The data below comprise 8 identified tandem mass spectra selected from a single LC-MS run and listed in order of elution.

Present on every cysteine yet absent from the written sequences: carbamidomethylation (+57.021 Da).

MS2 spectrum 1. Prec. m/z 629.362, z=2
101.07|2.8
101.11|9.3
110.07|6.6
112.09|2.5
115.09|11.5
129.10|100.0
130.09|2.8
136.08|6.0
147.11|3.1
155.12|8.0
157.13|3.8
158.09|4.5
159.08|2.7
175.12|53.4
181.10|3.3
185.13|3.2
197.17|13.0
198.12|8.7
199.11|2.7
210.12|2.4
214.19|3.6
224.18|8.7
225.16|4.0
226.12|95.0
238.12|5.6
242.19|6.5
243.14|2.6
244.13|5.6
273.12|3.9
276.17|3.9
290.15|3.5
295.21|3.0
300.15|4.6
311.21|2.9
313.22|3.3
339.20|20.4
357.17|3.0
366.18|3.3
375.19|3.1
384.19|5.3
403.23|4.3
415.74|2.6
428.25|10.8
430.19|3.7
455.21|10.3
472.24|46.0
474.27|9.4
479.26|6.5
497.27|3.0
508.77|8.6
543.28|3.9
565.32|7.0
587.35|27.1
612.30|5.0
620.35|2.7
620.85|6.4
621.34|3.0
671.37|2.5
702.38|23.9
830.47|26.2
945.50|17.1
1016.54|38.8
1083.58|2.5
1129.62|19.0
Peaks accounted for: y1 at 175.12, y2 at 290.15, y3 at 403.23, y4 at 474.27, y5 at 587.35, y6 at 702.38, y7 at 830.47, y7++ at 415.74, y8 at 945.50, y9 at 1016.54, y9++ at 508.77, y10 at 1129.62, y10++ at 565.32, b2 at 242.19, b3 at 313.22, b4 at 428.25, b6 at 671.37, y1-NH3 at 158.09, y2-NH3 at 273.12, b2-H2O at 224.18, b2-NH3 at 225.16, b3-H2O at 295.21, a1 at 101.11, a2 at 214.19, precursor-H2O++ at 620.35, precursor-NH3++ at 620.85, internal-LA-CO at 157.13, internal-LA at 185.13, internal-DK at 244.13, internal-LAD at 300.15, internal-ADKD at 430.19, internal-DKDL at 472.24, Imm-R-NH3 at 112.09
Leading candidate: KLADKDLALDR 99%

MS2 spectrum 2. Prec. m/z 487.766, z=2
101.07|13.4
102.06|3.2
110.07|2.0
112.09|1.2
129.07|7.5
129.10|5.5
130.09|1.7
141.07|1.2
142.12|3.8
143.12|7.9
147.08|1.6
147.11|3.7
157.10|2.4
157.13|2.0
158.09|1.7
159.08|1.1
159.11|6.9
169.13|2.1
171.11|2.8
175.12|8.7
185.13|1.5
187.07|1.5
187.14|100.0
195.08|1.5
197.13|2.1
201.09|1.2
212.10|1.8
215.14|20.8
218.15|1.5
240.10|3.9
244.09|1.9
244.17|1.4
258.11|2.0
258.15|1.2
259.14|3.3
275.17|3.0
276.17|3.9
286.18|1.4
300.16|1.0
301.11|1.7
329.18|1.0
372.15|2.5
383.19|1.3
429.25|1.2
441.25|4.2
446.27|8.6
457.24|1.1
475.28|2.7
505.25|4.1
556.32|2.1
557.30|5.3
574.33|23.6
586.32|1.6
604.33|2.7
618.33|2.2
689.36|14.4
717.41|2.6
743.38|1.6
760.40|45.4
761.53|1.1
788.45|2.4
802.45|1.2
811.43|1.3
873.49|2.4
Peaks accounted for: y1 at 175.12, y2 at 276.17, y4 at 446.27, y5 at 574.33, y6 at 689.36, y7 at 760.40, y8 at 873.49, b2 at 215.14, b3 at 286.18, y1-NH3 at 158.09, y2-NH3 at 259.14, y4-NH3 at 429.25, y5-H2O at 556.32, y5-NH3 at 557.30, y7-NH3 at 743.38, b2-H2O at 197.13, b4-H2O at 383.19, a2 at 187.14, internal-GI-CO at 143.12, internal-LA-CO at 157.13, internal-AD-CO at 159.08, internal-GI at 171.11, internal-LA at 185.13, internal-AD at 187.07, internal-DQ at 244.09, internal-LAD at 300.16, internal-DQG at 301.11, internal-ADQG at 372.15, Imm-Q at 101.07, Imm-R-NH3 at 112.09
Leading candidate: TLADQGITR 99%

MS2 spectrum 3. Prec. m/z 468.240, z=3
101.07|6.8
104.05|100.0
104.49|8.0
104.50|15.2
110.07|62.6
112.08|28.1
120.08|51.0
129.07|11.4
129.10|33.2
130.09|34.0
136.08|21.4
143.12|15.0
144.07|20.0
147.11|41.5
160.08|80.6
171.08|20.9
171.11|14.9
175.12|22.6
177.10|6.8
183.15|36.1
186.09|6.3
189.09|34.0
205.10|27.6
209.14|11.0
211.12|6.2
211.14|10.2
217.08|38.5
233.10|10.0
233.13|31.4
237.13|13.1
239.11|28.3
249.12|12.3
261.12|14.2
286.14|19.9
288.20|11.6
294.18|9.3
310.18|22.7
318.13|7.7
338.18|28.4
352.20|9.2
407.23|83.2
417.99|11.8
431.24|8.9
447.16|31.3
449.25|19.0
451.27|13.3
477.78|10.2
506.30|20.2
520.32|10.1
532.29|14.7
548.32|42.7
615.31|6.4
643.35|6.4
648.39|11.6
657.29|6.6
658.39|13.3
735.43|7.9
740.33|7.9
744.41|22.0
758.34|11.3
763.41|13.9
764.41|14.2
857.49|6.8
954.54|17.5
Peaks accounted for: y1 at 147.11, y2 at 310.18, y3 at 407.23, y4 at 506.30, y5 at 643.35, y6 at 744.41, y7 at 857.49, y8 at 954.54, y8++ at 477.78, b2 at 233.10, y1-H2O at 129.10, y1-NH3 at 130.09, a2 at 205.10, internal-TDT at 318.13, internal-THV at 338.18, internal-ITH at 352.20, internal-PITH at 449.25, internal-ITHV at 451.27, internal-PITHV at 548.32, Imm-M at 104.05, Imm-H at 110.07, Imm-Y at 136.08
Leading candidate: MTDTPITHVPYK 99%

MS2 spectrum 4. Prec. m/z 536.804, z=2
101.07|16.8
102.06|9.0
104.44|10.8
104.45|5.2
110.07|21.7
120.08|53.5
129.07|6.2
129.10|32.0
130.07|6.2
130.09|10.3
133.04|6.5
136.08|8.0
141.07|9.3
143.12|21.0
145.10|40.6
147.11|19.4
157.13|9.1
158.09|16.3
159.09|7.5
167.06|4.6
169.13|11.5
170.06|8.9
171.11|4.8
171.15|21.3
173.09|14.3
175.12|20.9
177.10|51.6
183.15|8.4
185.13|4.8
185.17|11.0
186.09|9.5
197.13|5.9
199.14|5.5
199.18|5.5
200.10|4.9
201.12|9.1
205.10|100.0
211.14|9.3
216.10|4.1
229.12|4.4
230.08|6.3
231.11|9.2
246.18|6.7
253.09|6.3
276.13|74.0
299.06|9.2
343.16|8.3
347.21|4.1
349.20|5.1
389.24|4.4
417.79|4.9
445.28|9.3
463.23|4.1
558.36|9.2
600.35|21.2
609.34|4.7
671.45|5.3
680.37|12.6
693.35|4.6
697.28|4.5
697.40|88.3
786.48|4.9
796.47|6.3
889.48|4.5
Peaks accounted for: y1 at 147.11, y2 at 246.18, y4 at 445.28, y5 at 558.36, y6 at 671.45, y7 at 786.48, b2 at 173.09, y1-H2O at 129.10, y1-NH3 at 130.09, a2 at 145.10, Imm-Q at 101.07
Leading candidate: TANDLLAQVK 90%

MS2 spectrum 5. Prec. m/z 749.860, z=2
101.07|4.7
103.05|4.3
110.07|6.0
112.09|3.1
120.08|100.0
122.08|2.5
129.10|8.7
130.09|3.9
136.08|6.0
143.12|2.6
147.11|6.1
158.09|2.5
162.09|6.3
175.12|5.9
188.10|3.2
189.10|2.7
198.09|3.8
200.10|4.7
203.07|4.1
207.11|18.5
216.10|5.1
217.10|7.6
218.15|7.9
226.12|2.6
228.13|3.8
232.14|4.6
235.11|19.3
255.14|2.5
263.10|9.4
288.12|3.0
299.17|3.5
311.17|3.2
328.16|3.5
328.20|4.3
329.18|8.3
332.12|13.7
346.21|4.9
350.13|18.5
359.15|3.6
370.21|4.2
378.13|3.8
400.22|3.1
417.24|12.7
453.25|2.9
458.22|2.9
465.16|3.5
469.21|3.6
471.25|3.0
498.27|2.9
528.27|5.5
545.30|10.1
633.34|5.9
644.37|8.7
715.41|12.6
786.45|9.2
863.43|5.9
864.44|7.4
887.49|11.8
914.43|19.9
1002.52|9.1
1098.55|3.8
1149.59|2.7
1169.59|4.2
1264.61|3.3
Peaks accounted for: y1 at 147.11, y2 at 218.15, y3 at 346.21, y4 at 417.24, y5 at 545.30, y6 at 644.37, y7 at 715.41, y8 at 786.45, y9 at 887.49, y10 at 1002.52, y11 at 1149.59, y12 at 1264.61, b2 at 235.11, b3 at 350.13, y1-H2O at 129.10, y1-NH3 at 130.09, y3-H2O at 328.20, y3-NH3 at 329.18, y4-NH3 at 400.22, y5-NH3 at 528.27, b2-H2O at 217.10, b3-H2O at 332.12, a2 at 207.11, internal-QA at 200.10, internal-SD at 203.07, internal-VQ at 228.13, internal-DF at 263.10, internal-DTA at 288.12, internal-AVQ at 299.17, internal-QAQ at 328.16, internal-DTAA at 359.15, internal-AAVQ at 370.21, internal-DFD at 378.13, internal-SDFD at 465.16, Imm-Q at 101.07, Imm-F at 120.08
Leading candidate: FSDFDTAAVQAQAK 99%

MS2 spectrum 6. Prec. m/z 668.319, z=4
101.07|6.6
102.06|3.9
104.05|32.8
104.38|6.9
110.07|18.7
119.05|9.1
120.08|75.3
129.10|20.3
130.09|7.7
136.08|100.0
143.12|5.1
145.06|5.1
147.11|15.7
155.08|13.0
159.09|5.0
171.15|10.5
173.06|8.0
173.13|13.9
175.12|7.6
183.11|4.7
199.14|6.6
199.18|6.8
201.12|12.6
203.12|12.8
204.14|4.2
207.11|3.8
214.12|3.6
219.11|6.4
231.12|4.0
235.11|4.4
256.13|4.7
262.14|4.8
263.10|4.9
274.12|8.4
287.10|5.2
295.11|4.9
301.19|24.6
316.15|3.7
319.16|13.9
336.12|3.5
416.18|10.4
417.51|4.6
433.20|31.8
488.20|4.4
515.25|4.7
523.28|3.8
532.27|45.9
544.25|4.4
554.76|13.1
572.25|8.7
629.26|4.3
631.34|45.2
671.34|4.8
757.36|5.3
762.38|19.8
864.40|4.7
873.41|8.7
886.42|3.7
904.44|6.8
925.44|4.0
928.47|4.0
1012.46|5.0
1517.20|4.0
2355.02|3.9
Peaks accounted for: y1 at 147.11, y2 at 262.14, y3 at 319.16, y4 at 433.20, y5 at 532.27, y6 at 631.34, y7 at 762.38, y8 at 925.44, b2 at 263.10, b5 at 572.25, b6 at 629.26, b7 at 757.36, b8 at 904.44, b17++ at 873.41, y1-H2O at 129.10, y1-NH3 at 130.09, y4-NH3 at 416.18, y5-NH3 at 515.25, b8-H2O at 886.42, b13-H2O++ at 671.34, b17-H2O++ at 864.40, a2 at 235.11, a5 at 544.25, internal-DG-CO at 145.06, internal-PG at 155.08, internal-VV-CO at 171.15, internal-DG at 173.06, internal-TV-CO at 173.13, internal-TV-H2O at 183.11, internal-VV at 199.14, internal-TV at 201.12, internal-MV-CO at 203.12, internal-VN at 214.12, internal-MV at 231.12, internal-PGT at 256.13, internal-NGD at 287.10, internal-YM at 295.11, internal-TVD at 316.15, internal-GDY at 336.12, Imm-M at 104.05, Imm-H at 110.07, Imm-F at 120.08, Imm-Y at 136.08
Leading candidate: FDTAHGKFPGTVTVDGDYMVVNGDK 99%

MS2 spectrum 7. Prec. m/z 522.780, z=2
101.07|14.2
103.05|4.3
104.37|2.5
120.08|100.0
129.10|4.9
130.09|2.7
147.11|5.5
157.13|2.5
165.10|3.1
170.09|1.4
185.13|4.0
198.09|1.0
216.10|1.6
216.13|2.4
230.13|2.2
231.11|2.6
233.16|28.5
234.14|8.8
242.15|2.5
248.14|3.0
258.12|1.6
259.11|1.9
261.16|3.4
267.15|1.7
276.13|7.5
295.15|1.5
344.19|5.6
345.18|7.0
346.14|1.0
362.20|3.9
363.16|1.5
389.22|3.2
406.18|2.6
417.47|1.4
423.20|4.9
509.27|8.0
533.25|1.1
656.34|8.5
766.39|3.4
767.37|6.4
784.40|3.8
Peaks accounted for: y1 at 147.11, y2 at 234.14, y3 at 362.20, y4 at 509.27, y5 at 656.34, y6 at 784.40, b2 at 261.16, b3 at 389.22, y1-H2O at 129.10, y1-NH3 at 130.09, y2-H2O at 216.13, y3-H2O at 344.19, y3-NH3 at 345.18, y6-H2O at 766.39, y6-NH3 at 767.37, a2 at 233.16, internal-QS-H2O at 198.09, internal-QS at 216.10, internal-LQ at 242.15, internal-QF-CO at 248.14, internal-FF-CO at 267.15, internal-QF at 276.13, internal-FF at 295.15, internal-FQS at 363.16, internal-QFF at 423.20, Imm-Q at 101.07, Imm-F at 120.08
Leading candidate: FLQFFQSK 99%

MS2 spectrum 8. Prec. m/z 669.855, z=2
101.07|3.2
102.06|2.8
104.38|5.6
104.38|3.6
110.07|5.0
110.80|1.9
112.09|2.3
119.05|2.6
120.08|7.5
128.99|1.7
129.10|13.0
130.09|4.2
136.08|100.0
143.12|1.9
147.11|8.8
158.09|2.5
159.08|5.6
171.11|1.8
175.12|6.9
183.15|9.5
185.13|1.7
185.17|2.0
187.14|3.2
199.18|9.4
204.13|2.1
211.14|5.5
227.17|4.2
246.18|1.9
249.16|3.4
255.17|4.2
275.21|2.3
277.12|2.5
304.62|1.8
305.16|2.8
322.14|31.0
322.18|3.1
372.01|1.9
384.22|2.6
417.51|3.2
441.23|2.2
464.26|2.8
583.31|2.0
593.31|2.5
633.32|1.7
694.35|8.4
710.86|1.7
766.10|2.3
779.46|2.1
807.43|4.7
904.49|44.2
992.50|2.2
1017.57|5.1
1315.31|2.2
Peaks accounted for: y1 at 175.12, y2 at 322.18, y4 at 464.26, y5 at 593.31, y6 at 694.35, y7 at 807.43, y8 at 904.49, y9 at 1017.57, b2 at 159.08, b3 at 322.14, y1-NH3 at 158.09, y2-NH3 at 305.16, internal-LP-CO at 183.15, internal-LP at 211.14, internal-PLTE at 441.23, Imm-E at 102.06, Imm-R-NH3 at 112.09, Imm-F at 120.08, Imm-Y at 136.08
Leading candidate: TGYLPLTEAAFR 99%

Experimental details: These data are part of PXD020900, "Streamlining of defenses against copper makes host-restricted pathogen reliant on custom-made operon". organism=Bordetella bronchiseptica. The proteins had been digested by trypsin. The measurements were made on Q Exactive.